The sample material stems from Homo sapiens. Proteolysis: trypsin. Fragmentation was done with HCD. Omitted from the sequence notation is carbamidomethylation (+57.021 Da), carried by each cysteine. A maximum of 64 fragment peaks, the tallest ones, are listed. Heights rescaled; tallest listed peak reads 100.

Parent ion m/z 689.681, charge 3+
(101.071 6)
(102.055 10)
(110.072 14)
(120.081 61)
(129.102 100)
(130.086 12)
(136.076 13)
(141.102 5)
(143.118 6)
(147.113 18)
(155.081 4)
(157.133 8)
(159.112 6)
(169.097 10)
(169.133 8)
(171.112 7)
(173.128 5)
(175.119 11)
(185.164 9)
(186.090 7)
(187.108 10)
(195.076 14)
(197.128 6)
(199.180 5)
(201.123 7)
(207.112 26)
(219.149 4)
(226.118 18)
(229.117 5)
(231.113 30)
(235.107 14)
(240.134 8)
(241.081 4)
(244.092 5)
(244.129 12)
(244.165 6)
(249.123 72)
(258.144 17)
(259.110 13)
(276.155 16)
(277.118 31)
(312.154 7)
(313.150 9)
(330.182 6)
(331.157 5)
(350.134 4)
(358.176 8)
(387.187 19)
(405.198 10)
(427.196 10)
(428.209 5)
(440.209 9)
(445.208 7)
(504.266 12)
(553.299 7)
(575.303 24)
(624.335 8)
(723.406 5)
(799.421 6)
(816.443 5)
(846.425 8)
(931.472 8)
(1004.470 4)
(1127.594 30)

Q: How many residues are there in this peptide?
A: Peptide length = 18 residues.

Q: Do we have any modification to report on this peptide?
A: No, nothing to report.

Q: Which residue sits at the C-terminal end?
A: K, that is, lysine.

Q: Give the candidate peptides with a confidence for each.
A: EFVSFSDKPVDQIAVEEK - confident, 99%

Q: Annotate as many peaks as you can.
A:
101.071: imm(Q)
102.055: a1
120.081: imm(F)
129.102: y1-18
130.086: y1-17
143.118: AV-28 internal
147.113: y1
159.112: VS-28 internal
169.097: VS-18 internal
169.133: PV-28 internal
171.112: AV internal
187.108: VS internal
197.128: PV internal
201.123: VE-28 internal
207.112: SF-28 internal
229.117: VE internal
235.107: SF internal
244.092: DQ internal
244.129: DK internal
249.123: a2
258.144: y2-18
259.110: b2-18
276.155: y2
277.118: b2
312.154: PVD internal
350.134: FSD internal
358.176: b3-18
387.187: y3-18
405.198: y3
445.208: b4-18
504.266: y4
553.299: PVDQI internal
575.303: y5
624.335: PVDQIA internal
799.421: y7-17
816.443: y7
846.425: y15^2+
931.472: y8
1127.594: y10